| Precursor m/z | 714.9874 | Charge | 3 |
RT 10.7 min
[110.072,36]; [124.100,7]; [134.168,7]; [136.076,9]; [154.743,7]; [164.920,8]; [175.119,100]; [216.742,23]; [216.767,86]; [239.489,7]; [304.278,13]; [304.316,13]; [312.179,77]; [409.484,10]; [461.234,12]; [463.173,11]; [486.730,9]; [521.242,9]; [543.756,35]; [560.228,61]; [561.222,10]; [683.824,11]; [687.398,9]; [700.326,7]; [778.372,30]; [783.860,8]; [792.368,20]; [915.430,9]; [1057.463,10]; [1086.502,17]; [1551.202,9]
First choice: [TMT6plex]-C[Carbamidomethyl]APGYHGNPSQGQPC[Trioxidation]HR
How sure: 90%
Other candidates: n/a
Chemical formula: C84[13C]4H132N29[15N]O29S2; Error: +3.8 ppm; Share of listed intensity explained: 65%; Bonds covered: 9 of 16; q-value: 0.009; Source protein: Heparan sulfate proteoglycan 2 (Hspg2, F1LTJ5); Position in protein: 1265-1281; Organism: Rattus norvegicus; Observed mass: 2141.940 Da
Labelled peaks: {"imm H": 110.072, "imm Y": 136.076, "y1": 175.119, "y2": 312.179, "b2": 461.234, "y3": 463.173, "b7²⁺": 486.730, "b8²⁺": 543.756, "y4": 560.228, "b5": 778.372, "b13-NH3²⁺": 783.860, "b13²⁺": 792.368, "b6": 915.430, "y9": 1057.463, "b8": 1086.502}

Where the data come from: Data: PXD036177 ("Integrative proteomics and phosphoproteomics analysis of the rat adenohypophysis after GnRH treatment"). Organism(s): Rattus norvegicus. The proteins had been digested by trypsin. Instrument and fragmentation method: Q Exactive HF, HCD.